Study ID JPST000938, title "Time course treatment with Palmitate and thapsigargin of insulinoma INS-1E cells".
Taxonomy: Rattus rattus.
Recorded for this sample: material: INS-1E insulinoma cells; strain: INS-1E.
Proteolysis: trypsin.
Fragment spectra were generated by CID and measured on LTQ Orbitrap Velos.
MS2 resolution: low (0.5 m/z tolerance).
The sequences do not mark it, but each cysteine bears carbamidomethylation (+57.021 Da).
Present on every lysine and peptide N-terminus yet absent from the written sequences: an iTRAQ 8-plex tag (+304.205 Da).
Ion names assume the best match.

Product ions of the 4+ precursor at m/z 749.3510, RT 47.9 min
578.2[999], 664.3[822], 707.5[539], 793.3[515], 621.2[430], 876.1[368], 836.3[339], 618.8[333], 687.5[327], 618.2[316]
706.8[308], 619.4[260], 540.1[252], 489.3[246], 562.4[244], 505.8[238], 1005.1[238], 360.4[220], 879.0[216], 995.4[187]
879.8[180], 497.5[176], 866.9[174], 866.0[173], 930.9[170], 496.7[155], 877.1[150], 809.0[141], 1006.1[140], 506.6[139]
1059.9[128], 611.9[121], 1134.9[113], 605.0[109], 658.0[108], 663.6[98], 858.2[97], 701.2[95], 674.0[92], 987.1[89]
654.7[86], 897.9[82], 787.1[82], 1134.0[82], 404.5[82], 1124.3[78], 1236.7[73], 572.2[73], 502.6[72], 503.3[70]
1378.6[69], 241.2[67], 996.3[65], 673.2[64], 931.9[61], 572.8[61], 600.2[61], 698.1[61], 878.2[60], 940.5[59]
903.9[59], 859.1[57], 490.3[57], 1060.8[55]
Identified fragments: {"b12+++": 578.2, "b14+++": 664.3, "b15+++": 707.5, "b17+++": 793.3, "b13+++": 621.2, "y7": 876.1, "b18+++": 836.3, "b8++": 618.8, "b9++": 687.5, "y5": 618.2, "y4": 489.3, "b7++": 562.4, "b6++": 505.8, "y3": 360.4, "b14++": 995.4, "b12++": 866.9, "b13++": 930.9, "y7 iso1": 877.1, "b11++": 809.0, "b15++": 1059.9, "b1": 404.5, "b8": 1236.7, "y8++": 503.3, "y11": 1378.6, "y5-H2O": 600.2, "y4 iso1": 490.3}
Matches:
  VTSFRDLIHDQDEEEEEEEGQR | 99%
PTMs: only the fixed ones
Molecular formula: C117[13C]7H192N35[15N]O50
Precursor mass error: -1.5 ppm
Share of listed intensity explained: 62%
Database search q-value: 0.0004
Protein match: NSFL1 cofactor p47 (Nsfl1c, O35987)
Residues the ladder does not order: T2-D6, D10-Q11, G20-R22